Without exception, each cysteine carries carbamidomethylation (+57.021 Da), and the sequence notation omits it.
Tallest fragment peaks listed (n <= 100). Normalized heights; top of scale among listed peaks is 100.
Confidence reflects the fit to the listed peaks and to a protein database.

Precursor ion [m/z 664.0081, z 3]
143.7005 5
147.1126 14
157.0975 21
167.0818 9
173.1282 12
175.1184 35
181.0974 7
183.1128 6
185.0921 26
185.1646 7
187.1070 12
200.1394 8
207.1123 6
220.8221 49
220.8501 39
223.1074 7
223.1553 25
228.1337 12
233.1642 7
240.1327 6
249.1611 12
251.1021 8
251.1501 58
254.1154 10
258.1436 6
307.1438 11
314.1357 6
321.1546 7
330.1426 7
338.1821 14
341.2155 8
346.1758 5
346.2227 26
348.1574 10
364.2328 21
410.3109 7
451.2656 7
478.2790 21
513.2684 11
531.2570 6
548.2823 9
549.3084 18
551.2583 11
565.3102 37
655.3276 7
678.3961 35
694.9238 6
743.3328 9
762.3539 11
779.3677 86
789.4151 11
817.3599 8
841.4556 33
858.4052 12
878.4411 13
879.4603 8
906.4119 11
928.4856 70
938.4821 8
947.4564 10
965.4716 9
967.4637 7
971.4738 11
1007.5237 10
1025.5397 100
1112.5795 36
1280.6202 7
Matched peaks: 157.10 SP-CO internal, 167.08 SP-H2O internal, 175.12 y1+, 185.09 SP internal, 187.11 VS internal, 200.14 IN-CO internal, 223.11 SY-CO internal, 223.16 a2+, 228.13 IN internal, 251.10 SY internal, 251.15 b2+, 321.15 y2-NH3+, 330.14 PSY-H2O internal, 338.18 y2+, 341.22 LIN internal, 346.22 b3-H2O+, 348.16 PSY internal, 364.23 b3+, 451.27 y3+, 478.28 b4+, 513.27 y8++, 548.28 y4-NH3+, 549.31 b5+, 565.31 y4+, 655.33 y11-NH3++, 678.40 y5+, 762.35 b7-NH3+, 779.37 b7+, 841.46 y6+, 878.44 b8+, 928.49 y7+, 947.46 b9-H2O+, 965.47 b9+, 1007.52 y8-H2O+, 1025.54 y8+, 1112.58 y9+
Peptide candidates:
1. HLINADDVSPSYINLYR: 0.99
Formula: C89H136N24O28; Explained intensity: 72%; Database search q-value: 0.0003; Residues whose order the peaks leave open: H1-L2

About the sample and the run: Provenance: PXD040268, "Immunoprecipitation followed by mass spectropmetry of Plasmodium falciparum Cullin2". This sample is of Plasmodium falciparum 3D7 origin. Recorded for this sample: material: asexual blood-stage parasites (saponin-isolated); genotype: PfCullin-2-cDDHA knock-in (HA-tagged); treatment: bait PfCullin-2-HA; extract: anti-HA immunoprecipitate. The enzyme used for digestion was trypsin. Peptides were fragmented with HCD and the spectra were recorded on Q Exactive HF.